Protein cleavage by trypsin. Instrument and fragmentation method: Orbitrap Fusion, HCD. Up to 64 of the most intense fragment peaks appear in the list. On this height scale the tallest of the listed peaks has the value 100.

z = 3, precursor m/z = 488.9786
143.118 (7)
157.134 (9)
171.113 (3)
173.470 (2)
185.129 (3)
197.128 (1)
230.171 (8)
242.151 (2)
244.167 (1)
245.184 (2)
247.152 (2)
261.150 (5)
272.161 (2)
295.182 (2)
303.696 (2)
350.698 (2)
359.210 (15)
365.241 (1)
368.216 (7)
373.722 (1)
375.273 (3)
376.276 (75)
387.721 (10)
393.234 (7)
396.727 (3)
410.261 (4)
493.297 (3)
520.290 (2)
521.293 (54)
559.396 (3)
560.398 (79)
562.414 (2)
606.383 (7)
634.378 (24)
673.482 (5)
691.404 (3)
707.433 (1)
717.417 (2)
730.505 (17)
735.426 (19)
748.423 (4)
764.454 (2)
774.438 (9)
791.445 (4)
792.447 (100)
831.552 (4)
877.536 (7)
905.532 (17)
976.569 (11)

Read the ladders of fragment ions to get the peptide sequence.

The precursor ion (m/z 488.9786, charge 3+) has a neutral mass of 1463.914 Da.

Here is the y series, read from the C-terminus and starting from water plus a proton (19.018):
y1 376.276: +357.258 = K(+229.16)
y3 560.398: +184.122 = a gap that fits A + L/I (order open)
y4 673.482: +113.084 = L/I
y5 730.505: +57.023 = G
y6 831.552: +101.047 = T
MH+ exceeds the last y ion by 633.37, corresponding to a gap (residues unknown)

With a proton (1.007) as the starting point, the b ladder from the N-terminus reads:
b1 393.234: +392.227 = Y with the terminal +229.16
b2 521.293: +128.059 = Q
b3 634.378: +113.085 = L/I
b4 735.426: +101.048 = T
b5 792.447: +57.021 = G
b6 905.532: +113.085 = L/I
b7 976.569: +71.037 = A
From the final b ion to the whole peptide (MH+ minus water): 470.34 = a gap that fits K(+229.16) + L/I (order open)

The complement of y 376.276 lies 113.08 from b 976.569: L/I

Peptide match (+229.16)-YQITGIAIK(+229.16); calc. mass 1463.912 Da. The steps do not tell L from I, so the letters chosen there are not shown by the ladders.

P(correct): 99%
Peak labels:
ion	m/z
int(GI-CO)	143.118
int(IA-CO)	157.134
int(GI)	171.113
int(IA)	185.129
whole tag	230.171
int(QI)	242.151
y2²⁺	245.184
int(ITG)	272.161
a1	365.241
y1	376.276
b1	393.234
a2	493.297
b2	521.293
y3	560.398
a3	606.383
b3	634.378
y4	673.482
a4	707.433
b4-H2O	717.417
y5	730.505
b4	735.426
a5	764.454
b5-H2O	774.438
b5	792.447
y6	831.552
a6	877.536
b6	905.532
b7	976.569